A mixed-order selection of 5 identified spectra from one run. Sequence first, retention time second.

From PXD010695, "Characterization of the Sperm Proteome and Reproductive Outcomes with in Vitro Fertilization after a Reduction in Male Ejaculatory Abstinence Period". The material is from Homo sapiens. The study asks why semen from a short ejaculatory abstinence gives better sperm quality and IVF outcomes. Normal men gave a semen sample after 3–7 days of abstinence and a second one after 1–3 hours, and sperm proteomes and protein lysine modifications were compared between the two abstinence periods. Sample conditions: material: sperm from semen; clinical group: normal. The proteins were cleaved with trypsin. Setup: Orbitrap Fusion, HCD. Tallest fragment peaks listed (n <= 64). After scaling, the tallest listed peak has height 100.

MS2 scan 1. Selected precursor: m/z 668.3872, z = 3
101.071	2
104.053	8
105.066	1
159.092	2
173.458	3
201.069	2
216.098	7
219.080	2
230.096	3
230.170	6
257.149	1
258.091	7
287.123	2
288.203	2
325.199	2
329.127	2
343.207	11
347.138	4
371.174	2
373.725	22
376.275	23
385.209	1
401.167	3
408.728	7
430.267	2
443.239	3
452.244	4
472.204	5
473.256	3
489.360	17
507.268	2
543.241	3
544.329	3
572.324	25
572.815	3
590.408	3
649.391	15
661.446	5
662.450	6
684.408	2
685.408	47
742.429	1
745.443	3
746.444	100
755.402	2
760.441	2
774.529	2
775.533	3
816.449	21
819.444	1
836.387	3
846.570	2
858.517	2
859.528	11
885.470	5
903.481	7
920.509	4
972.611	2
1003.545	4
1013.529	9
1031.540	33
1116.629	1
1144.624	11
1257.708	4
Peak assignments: 376.275 (y1 +K[+229.1629]); 489.360 (y2 +I); 649.391 (y3 +C[+57.0215]); 325.199 (y3++); 746.444 (y4 +P); 373.725 (y4++); 859.528 (y5 +L); 430.267 (y5++); 972.611 (y6 +I); 473.256 (b2 +[+229.1629]-EN); 572.324 (b3 +V); 685.408 (b4 +I); 816.449 (b5 +M); 903.481 (b6 +S); 1031.540 (b7 +Q); 1144.624 (b8 +I); 1257.708 (b9 +L); 885.470 (b6-H2O); 1013.529 (b7-H2O); 544.329 (a3); 1003.545 (a7); 1116.629 (a8); 201.069 (MS-H2O internal); 216.098 (SQ internal); 219.080 (MS internal); 230.096 (PC[+57.0215]-CO internal); 258.091 (PC[+57.0215] internal); 329.127 (MSQ-H2O internal); 347.138 (MSQ internal); 371.174 (LPC[+57.0215] internal); 101.071 (imm Q); 104.053 (imm M); 230.170 (cleaved tag)
Leading candidate: [+229.1629]-ENVIMSQILPC[+57.0215]IK[+229.1629]
Reliability: 99%
Runners-up: none close
RT: 33.2 min

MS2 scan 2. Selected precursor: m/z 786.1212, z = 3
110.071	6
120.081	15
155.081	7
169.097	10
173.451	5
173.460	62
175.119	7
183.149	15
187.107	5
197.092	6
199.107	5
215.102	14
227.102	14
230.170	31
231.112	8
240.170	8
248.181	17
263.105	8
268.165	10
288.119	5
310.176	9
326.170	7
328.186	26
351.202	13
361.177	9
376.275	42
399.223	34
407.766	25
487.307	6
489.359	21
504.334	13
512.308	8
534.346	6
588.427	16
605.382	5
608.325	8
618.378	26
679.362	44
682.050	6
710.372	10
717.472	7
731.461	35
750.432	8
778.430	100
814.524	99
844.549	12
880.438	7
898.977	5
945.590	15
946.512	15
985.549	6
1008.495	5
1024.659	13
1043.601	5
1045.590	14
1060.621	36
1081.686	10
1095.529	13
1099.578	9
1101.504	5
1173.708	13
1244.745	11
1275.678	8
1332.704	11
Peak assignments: 376.275 (y1 +K[+229.1629]); 489.359 (y2 +L); 588.427 (y3 +V); 717.472 (y4 +E); 814.524 (y5 +P); 407.766 (y5++); 1024.659 (y7 +PI); 1081.686 (y8 +G); 608.325 (b3 +[+229.1629]-YSQ); 679.362 (b4 +A); 778.430 (b5 +V); 946.512 (b7 +PA); 1045.590 (b8 +V); 1275.678 (b10 +TE); 1332.704 (b11 +G); 750.432 (a5); 155.081 (GP internal); 169.097 (PA internal); 199.107 (PE-CO internal); 227.102 (PE internal); 268.165 (AVP internal); 288.119 (TEG internal); 326.170 (PEV internal); 230.170 (cleaved tag)
Leading candidate: [+229.1629]-YSQAVPAVTEGPIPEVLK[+229.1629]
Reliability: 99%
Runners-up: none close
RT: 30.3 min

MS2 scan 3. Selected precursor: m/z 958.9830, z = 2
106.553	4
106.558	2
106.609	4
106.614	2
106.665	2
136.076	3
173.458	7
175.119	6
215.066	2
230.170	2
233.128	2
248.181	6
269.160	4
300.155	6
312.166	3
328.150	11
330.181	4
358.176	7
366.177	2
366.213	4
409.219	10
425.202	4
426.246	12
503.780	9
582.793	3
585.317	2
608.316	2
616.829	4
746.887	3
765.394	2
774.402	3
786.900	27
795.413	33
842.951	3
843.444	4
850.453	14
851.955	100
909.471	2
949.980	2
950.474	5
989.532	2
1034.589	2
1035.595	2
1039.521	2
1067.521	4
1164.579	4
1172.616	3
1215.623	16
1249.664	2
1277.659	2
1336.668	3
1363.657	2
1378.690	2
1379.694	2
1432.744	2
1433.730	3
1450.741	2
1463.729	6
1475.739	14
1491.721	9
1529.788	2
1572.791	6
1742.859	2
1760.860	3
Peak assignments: 175.119 (y1 +R); 426.246 (y4 +PPG); 850.453 (y8); 503.780 (y9++ +R); 616.829 (y11++ +PE); 746.887 (y13++ +PY); 795.413 (y14++ +P); 851.955 (y15++ +L); 909.471 (y16++ +D); 215.066 (b2 +[+42.0106]-GD); 328.150 (b3 +L); 425.202 (b4 +P); 1067.521 (b9); 1164.579 (b10 +P); 582.793 (b10++); 1363.657 (b12 +AQ); 1491.721 (b13 +Q); 1742.859 (b16 +PPG); 312.166 (y3-NH3); 409.219 (y4-NH3); 989.532 (y9-NH3); 1215.623 (y11-NH3); 608.316 (y11-NH3++); 1378.690 (y12-NH3); 1475.739 (y13-NH3); 1572.791 (y14-NH3); 786.900 (y14-NH3++); 842.951 (y15-H2O++); 843.444 (y15-NH3++); 300.155 (a3); 1039.521 (a9); 1463.729 (a13); 949.980 (prec-H2O++); 950.474 (prec-NH3++); 358.176 (PPY internal); 136.076 (imm Y); 1379.694 (y12-NH3 M+1)
Leading candidate: [+42.0106]-GDLPPYPERPAQQPPGR
Reliability: 99%
Runners-up: none close
RT: 19.0 min

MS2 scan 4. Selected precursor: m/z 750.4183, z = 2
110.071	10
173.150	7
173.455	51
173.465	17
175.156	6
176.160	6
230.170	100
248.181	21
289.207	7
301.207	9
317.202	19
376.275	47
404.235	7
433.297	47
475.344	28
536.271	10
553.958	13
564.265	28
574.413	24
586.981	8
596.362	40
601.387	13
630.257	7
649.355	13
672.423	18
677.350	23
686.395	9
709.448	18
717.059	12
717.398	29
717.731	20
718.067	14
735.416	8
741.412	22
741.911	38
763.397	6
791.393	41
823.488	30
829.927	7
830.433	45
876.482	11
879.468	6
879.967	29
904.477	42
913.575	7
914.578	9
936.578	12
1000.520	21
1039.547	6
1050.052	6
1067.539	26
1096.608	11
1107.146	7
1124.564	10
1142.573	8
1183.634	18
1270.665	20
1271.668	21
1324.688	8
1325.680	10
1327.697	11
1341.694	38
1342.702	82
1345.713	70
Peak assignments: 376.275 (y1 +K[+229.1629]); 433.297 (y2 +G); 596.362 (y3 +Y); 709.448 (y4 +L); 823.488 (y5 +N); 936.578 (y6 +I); 1096.608 (y7 +C[+57.0215]); 1183.634 (y8 +S); 317.202 (b1 +[+229.1629]-S); 404.235 (b2 +S); 564.265 (b3 +C[+57.0215]); 677.350 (b4 +I); 791.393 (b5 +N); 904.477 (b6 +L); 1067.539 (b7 +Y); 1124.564 (b8 +G); 289.207 (a1); 536.271 (a3); 649.355 (a4); 763.397 (a5); 876.482 (a6); 1039.547 (a7); 741.412 (prec-H2O++); 741.911 (prec-NH3++); 230.170 (cleaved tag)
Leading candidate: [+229.1629]-SSC[+57.0215]INLYGK[+229.1629]
Reliability: 99%
Runners-up: none close
RT: 22.1 min

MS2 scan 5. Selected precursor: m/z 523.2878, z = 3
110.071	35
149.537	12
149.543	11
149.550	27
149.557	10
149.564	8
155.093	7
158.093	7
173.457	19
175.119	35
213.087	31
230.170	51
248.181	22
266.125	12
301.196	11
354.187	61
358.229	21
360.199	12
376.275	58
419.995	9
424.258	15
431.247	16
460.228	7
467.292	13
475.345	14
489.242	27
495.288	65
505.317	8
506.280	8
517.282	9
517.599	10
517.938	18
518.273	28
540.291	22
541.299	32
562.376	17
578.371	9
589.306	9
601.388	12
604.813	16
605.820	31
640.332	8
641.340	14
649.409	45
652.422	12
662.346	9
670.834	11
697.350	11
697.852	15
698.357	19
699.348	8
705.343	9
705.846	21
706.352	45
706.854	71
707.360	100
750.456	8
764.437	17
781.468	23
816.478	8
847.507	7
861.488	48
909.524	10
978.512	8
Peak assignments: 376.275 (y1 +K[+229.1629]); 475.345 (y2 +V); 562.376 (y3 +S); 649.409 (y4 +S); 764.437 (y5 +D); 861.488 (y6 +P); 431.247 (y6++); 605.820 (y9++ +HPD); 358.229 (b1 +[+229.1629]-Q); 495.288 (b2 +H); 354.187 (b4++ +PD); 460.228 (b6++ +PD); 467.292 (a2); 517.282 (prec-H2O+++); 213.087 (PD internal); 110.071 (imm H); 230.170 (cleaved tag)
Leading candidate: [+229.1629]-QHPDPDSSVK[+229.1629]
Reliability: 99%
Runners-up: none close
RT: 11.7 min